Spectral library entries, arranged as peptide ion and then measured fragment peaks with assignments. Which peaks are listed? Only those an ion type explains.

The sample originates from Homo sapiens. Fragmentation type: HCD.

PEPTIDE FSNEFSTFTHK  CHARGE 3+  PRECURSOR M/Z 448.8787
110.071 | 11 <H immonium>; 120.081 | 100 <F immonium>; 129.102 | 4 <y_1-H2O>; 147.113 | 1 <y_1>; 202.082 | 8 <SN internal>;
207.112 | 6 <a_2>; 216.098 | 5 <NE-CO internal>; 226.082 | 1 <NE-H2O internal>; 235.107 | 3 <b_2>; 239.113 | 3 <TH internal>;
244.092 | 5 <NE internal>; 249.123 | 3 <TF internal>; 266.160 | 4 <y_2-H2O>; 284.171 | 8 <y_2>; 317.170 | 1 <y_5 2+>;
331.126 | 4 <SNE internal>; 385.218 | 5 <y_3>; 391.159 | 1 <NEF internal>; 478.193 | 3 <b_4>; 532.286 | 5 <y_4>;
633.335 | 5 <y_5>; 720.363 | 9 <y_6>; 867.432 | 5 <y_7>; 996.469 | 1 <y_8>
Estimated confidence: high, 99%

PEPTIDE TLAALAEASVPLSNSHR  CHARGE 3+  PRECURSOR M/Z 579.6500
175.118 | 6 <y_1>; 185.128 | 5 <LA internal>; 187.108 | 4 <SV internal>; 187.144 | 59 <a_2>; 201.086 | 5 <AE internal>;
211.143 | 4 <PL internal>; 215.138 | 23 <b_2>; 256.164 | 9 <LAA internal>; 272.123 | 5 <AEA internal>; 286.175 | 10 <b_3>;
327.202 | 4 <AALA internal>; 339.202 | 4 <b_4-H2O>; 357.213 | 6 <b_4>; 385.205 | 4 <ALAE internal>; 405.714 | 20 <y_7 2+>;
600.283 | 13 <y_5>; 713.368 | 6 <y_6>; 793.398 | 4 <y_7-NH3>; 810.419 | 100 <y_7>; 909.492 | 6 <y_8>;
996.519 | 14 <y_9>; 1067.557 | 10 <y_10>; 1196.597 | 5 <y_11>
Estimated confidence: fairly high, 90%

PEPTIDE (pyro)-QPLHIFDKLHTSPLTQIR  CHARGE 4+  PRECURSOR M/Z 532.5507
110.072 | 27 <H immonium>; 120.082 | 45 <F immonium>; 175.120 | 36 <y_1>; 197.129 | 19 <LT-H2O internal>; 215.140 | 52 <LT internal>;
223.156 | 16 <LH-CO internal>; 251.151 | 24 <LH internal>; 271.178 | 7 <y_2-NH3>; 288.204 | 22 <y_2>; 364.229 | 16 <y_6 2+>;
416.263 | 38 <y_3>; 431.243 | 22 <a_4>; 459.238 | 52 <b_4>; 500.285 | 7 <y_4-NH3>; 517.312 | 100 <y_4>;
544.328 | 27 <a_5>; 572.324 | 30 <b_5>; 630.393 | 18 <y_5>; 691.867 | 20 <b_12-H2O 2+>; 709.441 | 16 <y_6-H2O>;
719.393 | 14 <b_6>; 727.455 | 25 <y_6>; 834.419 | 8 <b_7>
Estimated confidence: high, 99%

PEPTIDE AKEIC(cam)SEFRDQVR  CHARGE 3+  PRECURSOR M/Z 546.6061
133.043 | 5 <C(cam) immonium>; 175.119 | 13 <y_1>; 183.113 | 5 <b_2-NH3>; 200.139 | 16 <b_2>; 213.123 | 3 <b_4-NH3 2+>;
311.171 | 4 <b_3-H2O>; 329.181 | 8 <b_3>; 402.245 | 12 <y_3>; 410.724 | 16 <y_6 2+>; 518.760 | 4 <y_8 2+>;
522.928 | 10 <y_12 3+>; 598.776 | 22 <y_9 2+>; 655.318 | 44 <y_10 2+>; 710.833 | 14 <y_11-H2O 2+>; 719.839 | 100 <y_11 2+>;
783.886 | 3 <y_12 2+>; 1019.487 | 4 <y_8-NH3>; 1179.519 | 3 <y_9-NH3>
Estimated confidence: high, 99%